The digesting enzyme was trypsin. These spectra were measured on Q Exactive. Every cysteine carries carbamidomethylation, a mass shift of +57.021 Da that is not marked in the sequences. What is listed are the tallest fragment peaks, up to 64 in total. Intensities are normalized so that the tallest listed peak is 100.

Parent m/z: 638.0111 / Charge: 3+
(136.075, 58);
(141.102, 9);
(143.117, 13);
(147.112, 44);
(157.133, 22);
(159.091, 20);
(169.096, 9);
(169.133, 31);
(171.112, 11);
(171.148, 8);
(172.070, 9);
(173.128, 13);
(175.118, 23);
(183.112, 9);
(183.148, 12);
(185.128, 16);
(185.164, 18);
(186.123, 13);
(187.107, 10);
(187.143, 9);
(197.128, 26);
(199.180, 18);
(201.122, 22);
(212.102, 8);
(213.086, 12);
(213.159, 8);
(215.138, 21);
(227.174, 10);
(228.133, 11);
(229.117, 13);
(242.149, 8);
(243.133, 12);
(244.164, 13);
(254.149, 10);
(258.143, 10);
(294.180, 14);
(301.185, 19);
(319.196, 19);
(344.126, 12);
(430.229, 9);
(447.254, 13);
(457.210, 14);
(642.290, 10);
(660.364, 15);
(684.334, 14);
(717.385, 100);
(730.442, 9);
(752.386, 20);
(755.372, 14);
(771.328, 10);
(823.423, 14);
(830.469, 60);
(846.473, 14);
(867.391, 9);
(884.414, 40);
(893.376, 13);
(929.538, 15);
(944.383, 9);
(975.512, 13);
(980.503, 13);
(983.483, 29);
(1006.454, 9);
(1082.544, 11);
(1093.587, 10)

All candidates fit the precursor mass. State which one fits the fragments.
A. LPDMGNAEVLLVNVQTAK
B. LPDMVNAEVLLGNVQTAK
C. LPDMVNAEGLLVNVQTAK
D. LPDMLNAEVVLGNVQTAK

Choice D, LPDMLNAEVVLGNVQTAK. Totals of matched b and y ions: 5 for A, 8 for B, 5 for C and 13 for D.

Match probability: 0.99
Fragment assignments: y7 717.39 | y8 830.47 | y1 147.11 | b8 884.41 | b9 983.48 | y2-NH3 201.12 | y3-H2O 301.19 | y3 319.20 | int VL-CO 185.16 | y6 660.36 | y9 929.54 | b7 755.37 | b4 457.21 | b6 684.33 | int LG-CO 143.12 | y4 447.25 | int EV 229.12 | int PDM 344.13 | int PD 213.09 | a2 183.15 | b10 1082.54 | int LG 171.11 | int LN 228.13 | int PDMLNA 642.29 | b8-NH3 867.39 | int GN 172.07 | y4-NH3 430.23 | int VL 213.16